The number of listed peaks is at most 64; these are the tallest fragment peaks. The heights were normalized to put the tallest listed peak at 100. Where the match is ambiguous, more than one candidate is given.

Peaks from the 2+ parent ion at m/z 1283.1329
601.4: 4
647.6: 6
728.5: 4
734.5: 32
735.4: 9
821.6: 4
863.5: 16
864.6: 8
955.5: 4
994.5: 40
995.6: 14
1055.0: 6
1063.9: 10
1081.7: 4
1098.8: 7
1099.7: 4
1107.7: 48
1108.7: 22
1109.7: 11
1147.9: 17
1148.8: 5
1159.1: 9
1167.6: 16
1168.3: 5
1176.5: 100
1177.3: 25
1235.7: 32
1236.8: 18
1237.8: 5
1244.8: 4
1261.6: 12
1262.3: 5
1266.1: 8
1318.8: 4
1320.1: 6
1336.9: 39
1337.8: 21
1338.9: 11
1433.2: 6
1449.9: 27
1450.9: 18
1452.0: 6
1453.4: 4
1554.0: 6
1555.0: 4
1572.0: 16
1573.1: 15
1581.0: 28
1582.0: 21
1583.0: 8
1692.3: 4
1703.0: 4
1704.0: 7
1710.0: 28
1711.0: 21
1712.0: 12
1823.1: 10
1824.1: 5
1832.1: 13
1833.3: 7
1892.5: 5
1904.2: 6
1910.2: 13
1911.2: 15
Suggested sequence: TIGPASESIEMLTKLMESGMNVAR
ID confidence: 0.99
Mods: none | Molecular formula: C107H185N29O37S3 | Mass error: -5.3 ppm | Share of listed intensity explained: 76% | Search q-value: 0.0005 | Source protein: Pyruvate kinase (pyk, P80885) | Location: 9-32 | Species: Bacillus subtilis | Termini: one end was not made by the enzyme | Residues the ladder does not order: T1-I2, P4-A5, S6-E7, G19-R24
Annotation: 647.6 y6+, 734.5 y7+, 735.4 y7+ isotope, 863.5 y8+, 864.6 y8+ isotope, 994.5 y9+, 995.6 y9+ isotope, 1063.9 y19++, 1098.8 b11-H2O+, 1099.7 b11-H2O+ isotope, 1107.7 y10+, 1108.7 y10+ isotope, 1147.9 y21++, 1176.5 y22++, 1235.7 y11+, 1236.8 y11+ isotope, 1318.8 y12-H2O+, 1336.9 y12+, 1337.8 y12+ isotope, 1449.9 y13+, 1450.9 y13+ isotope, 1554.0 b15-H2O+, 1572.0 b15+, 1573.1 b15+ isotope, 1581.0 y14+, 1582.0 y14+ isotope, 1703.0 b16+, 1710.0 y15+, 1711.0 y15+ isotope, 1823.1 y16+, 1824.1 y16+ isotope, 1832.1 b17+, 1910.2 y17+, 1911.2 y17+ isotope

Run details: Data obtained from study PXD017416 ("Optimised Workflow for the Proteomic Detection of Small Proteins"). Organism: Bacillus subtilis subsp. subtilis str. 168. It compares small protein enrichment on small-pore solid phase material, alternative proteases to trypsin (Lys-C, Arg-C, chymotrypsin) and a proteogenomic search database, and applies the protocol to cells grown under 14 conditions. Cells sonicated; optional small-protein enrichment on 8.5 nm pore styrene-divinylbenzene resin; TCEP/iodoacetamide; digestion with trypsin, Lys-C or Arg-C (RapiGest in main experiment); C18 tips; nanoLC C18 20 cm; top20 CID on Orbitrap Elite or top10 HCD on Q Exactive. Recorded for this sample: strain: 168 trp+; material: cells (intracellular proteins); extract: Arg-C digest; method: LTQ Orbitrap Elite, CID. The protease here was trypsin. The experiment used CID for fragmentation. Fragments were measured at unit resolution, so match them within 0.5 m/z.